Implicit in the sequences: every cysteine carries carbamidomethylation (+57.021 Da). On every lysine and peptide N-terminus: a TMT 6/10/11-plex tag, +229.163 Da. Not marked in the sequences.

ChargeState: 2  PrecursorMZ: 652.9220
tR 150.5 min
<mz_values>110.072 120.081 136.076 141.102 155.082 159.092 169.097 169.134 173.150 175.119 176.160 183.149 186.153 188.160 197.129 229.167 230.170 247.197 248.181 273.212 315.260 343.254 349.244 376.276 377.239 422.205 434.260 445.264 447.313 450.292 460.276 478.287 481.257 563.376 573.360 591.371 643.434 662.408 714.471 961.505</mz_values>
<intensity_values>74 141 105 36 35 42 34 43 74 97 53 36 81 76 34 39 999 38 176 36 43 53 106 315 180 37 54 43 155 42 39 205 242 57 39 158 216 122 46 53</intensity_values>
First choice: FTLAPVAK
Posterior probability: 0.99
Theoretical neutral mass: 1303.8270 Da
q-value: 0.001
Measured neutral mass: 1303.829 Da
Stretches of unproven order: P5-V6
Peaks accounted for: 376.28 y1, 447.31 y2, 643.43 y4, 714.47 y5, 377.24 b1, 478.29 b2, 591.37 b3, 662.41 b4, 460.28 b2-H2O, 573.36 b3-H2O, 349.24 a1, 450.29 a2, 563.38 a3, 141.10 internal AP-CO, 169.10 internal AP, 169.13 internal PV-CO, 197.13 internal PV, 120.08 imm. F, 230.17 intact tag

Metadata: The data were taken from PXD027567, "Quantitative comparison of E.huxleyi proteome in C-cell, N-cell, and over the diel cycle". The origin of the sample is Emiliania huxleyi. The digestion used trypsin. Spectra were recorded on Q Exactive HF using HCD fragmentation.